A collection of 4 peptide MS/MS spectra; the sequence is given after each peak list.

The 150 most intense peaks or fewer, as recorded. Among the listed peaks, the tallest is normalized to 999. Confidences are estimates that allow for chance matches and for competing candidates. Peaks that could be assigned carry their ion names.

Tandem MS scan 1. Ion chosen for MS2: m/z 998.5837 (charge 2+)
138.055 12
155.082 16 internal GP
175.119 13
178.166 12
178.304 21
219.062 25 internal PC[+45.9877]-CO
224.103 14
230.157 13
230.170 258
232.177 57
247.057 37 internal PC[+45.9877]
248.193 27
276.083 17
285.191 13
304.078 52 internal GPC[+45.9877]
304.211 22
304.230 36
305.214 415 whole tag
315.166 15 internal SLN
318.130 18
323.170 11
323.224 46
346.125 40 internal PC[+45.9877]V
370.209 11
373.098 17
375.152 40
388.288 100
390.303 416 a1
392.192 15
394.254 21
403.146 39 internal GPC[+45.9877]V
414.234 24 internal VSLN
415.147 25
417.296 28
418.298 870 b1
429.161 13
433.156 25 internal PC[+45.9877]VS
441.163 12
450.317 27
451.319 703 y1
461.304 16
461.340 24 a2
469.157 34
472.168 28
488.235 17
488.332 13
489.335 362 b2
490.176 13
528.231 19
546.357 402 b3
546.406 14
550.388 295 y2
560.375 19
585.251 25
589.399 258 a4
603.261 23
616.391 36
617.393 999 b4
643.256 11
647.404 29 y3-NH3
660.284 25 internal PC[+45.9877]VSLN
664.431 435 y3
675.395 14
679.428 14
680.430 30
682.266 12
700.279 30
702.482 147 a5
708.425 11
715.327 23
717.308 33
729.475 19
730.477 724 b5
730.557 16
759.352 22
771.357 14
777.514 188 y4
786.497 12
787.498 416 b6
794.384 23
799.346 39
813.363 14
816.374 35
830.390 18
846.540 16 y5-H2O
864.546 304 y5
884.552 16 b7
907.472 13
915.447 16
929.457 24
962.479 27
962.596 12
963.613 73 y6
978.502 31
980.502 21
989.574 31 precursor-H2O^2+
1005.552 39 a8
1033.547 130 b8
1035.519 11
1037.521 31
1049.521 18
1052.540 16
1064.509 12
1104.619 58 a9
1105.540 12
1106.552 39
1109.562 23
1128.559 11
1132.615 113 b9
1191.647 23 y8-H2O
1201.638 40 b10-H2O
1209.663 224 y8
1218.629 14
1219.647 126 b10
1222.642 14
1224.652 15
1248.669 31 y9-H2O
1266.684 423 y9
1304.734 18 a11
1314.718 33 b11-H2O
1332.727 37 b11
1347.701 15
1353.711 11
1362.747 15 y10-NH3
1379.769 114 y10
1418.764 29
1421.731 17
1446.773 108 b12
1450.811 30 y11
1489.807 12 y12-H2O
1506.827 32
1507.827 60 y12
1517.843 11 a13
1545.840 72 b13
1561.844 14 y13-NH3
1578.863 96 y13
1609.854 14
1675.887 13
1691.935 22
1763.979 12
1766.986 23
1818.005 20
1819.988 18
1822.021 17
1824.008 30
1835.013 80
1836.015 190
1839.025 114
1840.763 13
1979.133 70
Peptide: [+304.2071]-IAGAIGPC[+45.9877]VSLNVK[+304.2071] (prob. 0.90)
Species: Mus musculus

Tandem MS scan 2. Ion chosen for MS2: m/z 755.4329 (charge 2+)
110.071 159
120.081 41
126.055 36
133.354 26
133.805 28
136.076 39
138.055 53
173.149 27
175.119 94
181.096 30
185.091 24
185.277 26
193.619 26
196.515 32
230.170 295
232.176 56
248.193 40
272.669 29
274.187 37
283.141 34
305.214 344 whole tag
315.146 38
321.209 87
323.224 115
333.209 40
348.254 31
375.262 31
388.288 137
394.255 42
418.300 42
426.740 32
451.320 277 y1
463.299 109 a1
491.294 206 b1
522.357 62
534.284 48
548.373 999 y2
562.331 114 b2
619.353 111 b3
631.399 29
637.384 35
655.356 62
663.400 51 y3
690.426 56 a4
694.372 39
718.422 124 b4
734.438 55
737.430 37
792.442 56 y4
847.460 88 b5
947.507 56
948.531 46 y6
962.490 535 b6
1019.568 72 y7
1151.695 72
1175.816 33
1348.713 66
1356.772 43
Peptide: [TMTpro]-WAGVEDPK[TMTpro] (prob. 0.99)
Theoretical neutral mass: 1508.8484 Da
Species: Mus musculus
Order taken from the database: none

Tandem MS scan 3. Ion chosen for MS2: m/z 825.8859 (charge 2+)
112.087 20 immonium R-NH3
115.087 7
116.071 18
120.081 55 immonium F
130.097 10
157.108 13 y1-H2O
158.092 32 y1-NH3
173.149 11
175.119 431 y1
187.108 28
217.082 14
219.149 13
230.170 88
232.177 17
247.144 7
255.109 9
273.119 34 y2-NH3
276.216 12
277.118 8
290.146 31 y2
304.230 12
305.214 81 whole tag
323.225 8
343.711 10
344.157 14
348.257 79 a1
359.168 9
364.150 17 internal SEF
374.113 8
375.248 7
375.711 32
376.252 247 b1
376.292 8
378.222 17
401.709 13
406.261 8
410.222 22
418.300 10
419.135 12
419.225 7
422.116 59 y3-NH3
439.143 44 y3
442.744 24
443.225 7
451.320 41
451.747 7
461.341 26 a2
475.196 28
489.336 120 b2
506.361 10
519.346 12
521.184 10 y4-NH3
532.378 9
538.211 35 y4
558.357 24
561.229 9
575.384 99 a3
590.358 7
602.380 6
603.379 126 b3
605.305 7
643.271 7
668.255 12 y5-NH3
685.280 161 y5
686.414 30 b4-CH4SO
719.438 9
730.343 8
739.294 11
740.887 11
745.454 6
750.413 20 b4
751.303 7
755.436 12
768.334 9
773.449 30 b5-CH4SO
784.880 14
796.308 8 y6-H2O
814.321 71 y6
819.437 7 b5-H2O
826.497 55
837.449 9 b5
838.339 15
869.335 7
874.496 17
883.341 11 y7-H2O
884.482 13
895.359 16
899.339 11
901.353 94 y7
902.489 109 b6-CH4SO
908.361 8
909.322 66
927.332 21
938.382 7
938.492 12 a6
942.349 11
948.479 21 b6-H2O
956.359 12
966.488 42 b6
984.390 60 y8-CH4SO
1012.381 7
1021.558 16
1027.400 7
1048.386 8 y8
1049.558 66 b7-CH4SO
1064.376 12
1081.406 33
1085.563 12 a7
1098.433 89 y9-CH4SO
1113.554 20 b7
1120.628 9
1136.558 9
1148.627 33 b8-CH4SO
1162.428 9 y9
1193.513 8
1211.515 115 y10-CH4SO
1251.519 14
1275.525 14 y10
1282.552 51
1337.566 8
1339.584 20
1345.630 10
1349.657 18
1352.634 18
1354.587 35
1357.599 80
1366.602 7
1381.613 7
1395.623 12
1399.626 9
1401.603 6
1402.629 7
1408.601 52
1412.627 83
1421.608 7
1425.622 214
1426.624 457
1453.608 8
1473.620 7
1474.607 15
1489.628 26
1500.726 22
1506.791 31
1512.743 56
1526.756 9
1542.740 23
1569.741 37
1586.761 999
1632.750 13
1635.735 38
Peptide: [+304.2071]-ALNM[+15.9949]SEFVC[+45.9877]DR (prob. 0.90)
Species: Mus musculus

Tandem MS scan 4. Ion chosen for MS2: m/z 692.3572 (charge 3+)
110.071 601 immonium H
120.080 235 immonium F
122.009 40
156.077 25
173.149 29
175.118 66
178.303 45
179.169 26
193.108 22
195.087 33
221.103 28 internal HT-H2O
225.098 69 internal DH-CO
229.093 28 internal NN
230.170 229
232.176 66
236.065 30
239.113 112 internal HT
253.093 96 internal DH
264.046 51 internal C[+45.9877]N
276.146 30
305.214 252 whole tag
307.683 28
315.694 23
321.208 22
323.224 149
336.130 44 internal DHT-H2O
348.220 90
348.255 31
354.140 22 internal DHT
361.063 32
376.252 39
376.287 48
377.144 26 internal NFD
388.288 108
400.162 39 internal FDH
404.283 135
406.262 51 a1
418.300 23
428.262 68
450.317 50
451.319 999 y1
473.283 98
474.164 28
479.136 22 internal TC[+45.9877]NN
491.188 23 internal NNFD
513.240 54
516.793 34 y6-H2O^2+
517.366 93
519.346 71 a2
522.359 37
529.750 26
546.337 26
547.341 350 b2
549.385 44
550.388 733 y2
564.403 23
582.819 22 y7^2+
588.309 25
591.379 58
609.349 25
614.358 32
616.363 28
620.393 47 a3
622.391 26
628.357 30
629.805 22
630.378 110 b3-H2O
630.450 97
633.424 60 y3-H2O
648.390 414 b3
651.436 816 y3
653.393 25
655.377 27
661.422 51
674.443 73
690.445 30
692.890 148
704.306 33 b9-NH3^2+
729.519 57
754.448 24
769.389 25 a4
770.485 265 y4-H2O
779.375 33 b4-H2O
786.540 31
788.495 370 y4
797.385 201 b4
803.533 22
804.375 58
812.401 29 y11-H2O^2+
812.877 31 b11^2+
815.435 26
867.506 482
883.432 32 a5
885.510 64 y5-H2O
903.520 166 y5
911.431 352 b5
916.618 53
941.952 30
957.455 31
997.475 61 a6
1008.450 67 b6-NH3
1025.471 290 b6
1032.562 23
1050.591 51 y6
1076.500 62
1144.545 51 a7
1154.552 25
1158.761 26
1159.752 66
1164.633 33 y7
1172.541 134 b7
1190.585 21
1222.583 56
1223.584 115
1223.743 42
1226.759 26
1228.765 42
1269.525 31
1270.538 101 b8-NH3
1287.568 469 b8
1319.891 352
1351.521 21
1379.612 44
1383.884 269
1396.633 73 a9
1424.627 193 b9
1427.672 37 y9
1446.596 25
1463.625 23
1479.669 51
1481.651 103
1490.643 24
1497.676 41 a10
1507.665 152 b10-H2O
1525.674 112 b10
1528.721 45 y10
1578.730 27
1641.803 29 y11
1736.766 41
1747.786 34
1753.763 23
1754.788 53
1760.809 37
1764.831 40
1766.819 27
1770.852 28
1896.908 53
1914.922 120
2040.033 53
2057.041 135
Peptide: [+304.2071]-EITC[+45.9877]NNFDHTVK[+304.2071] (prob. 0.90)
Species: Mus musculus

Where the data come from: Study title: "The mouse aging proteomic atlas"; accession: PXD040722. Taxonomy: Mus musculus. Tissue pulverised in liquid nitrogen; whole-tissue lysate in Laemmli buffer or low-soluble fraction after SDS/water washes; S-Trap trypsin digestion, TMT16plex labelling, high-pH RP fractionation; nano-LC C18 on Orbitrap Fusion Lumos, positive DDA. Cleavage enzyme: trypsin. Instrument for these spectra: Orbitrap Fusion Lumos.